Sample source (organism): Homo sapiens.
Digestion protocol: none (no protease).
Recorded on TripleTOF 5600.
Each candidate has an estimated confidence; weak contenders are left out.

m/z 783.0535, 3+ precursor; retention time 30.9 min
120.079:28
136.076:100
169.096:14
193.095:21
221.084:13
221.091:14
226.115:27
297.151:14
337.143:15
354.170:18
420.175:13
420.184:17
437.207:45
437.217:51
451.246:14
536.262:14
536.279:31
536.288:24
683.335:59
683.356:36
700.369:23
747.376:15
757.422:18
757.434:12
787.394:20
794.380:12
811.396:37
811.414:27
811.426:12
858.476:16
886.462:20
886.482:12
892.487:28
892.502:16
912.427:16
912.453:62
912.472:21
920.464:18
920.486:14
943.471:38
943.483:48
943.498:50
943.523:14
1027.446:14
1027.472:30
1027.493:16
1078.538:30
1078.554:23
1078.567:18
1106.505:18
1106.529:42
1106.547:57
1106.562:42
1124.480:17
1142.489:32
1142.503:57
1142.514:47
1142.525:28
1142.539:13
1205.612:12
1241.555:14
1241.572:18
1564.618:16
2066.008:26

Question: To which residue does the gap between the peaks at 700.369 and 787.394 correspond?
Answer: A difference of 87.025 is observed; it matches serine (S), residue mass 87.032.

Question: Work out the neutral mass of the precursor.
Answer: The expression (m/z − 1.00728) × 3 evaluates to 2346.139 Da.

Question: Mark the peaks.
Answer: Imm-Y = 136.076, y7 = 912.453, y3 = 437.217, b9 = 943.498, y9 = 1142.514, b10 = 1106.562, y5 = 683.356, y4 = 536.279, Imm-F = 120.079, y6 = 811.414, b6 = 700.369, b7 = 787.394, a10 = 1078.567, y10 = 1241.572, y3-NH3 = 420.184, y9-H2O = 1124.480, y8 = 1027.493, a8 = 858.476, b8 = 886.482, b11 = 1205.612, y6-NH3 = 794.380

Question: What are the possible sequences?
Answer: GEPRFISVGYVDDTQFVRFD 99%